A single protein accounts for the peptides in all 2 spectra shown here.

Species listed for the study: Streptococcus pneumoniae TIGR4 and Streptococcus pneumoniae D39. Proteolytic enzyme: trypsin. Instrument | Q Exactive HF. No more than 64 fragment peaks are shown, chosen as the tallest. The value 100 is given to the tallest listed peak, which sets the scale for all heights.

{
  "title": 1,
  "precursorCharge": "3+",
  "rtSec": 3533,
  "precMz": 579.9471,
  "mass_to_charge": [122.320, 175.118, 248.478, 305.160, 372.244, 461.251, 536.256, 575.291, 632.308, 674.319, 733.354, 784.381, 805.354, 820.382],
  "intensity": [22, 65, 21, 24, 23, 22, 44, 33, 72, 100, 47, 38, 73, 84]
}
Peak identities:
m/z 175.118: y1
m/z 461.251: y4
m/z 575.291: y5
m/z 632.308: y6
m/z 674.319: b6
m/z 733.354: y7
m/z 805.354: b7
m/z 820.382: y8
Best match: KGEMLDMISTGNGQTR
Posterior probability: 99%
Competing matches: n/a

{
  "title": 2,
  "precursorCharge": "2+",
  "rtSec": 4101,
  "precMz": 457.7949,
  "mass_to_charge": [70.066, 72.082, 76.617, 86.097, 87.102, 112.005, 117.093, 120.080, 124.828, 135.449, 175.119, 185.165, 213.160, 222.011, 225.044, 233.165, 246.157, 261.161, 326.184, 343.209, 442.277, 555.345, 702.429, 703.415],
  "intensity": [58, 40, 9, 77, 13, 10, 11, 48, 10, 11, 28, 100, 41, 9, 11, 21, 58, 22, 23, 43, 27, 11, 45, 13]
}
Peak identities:
m/z 70.066: P immonium
m/z 72.082: V immonium
m/z 86.097: L/I immonium
m/z 87.102: L/I immonium isotope
m/z 120.080: F immonium
m/z 175.119: y1
m/z 185.165: a2
m/z 213.160: b2
m/z 233.165: FL-CO internal
m/z 246.157: y2
m/z 261.161: FL internal
m/z 326.184: y3-NH3
m/z 343.209: y3
m/z 442.277: y4
m/z 702.429: y6
Best match: LVFLVPAR
Posterior probability: 99%
Competing matches: n/a

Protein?
Large ribosomal subunit assembly factor BipA (bipA, A0A0H2ZQ39, Streptococcus pneumoniae).

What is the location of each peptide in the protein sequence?
KGEMLDMISTGNGQTR (428-443), LVFLVPAR (444-451).

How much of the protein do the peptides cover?
The protein has 613 residues and they cover 24 of them (4%).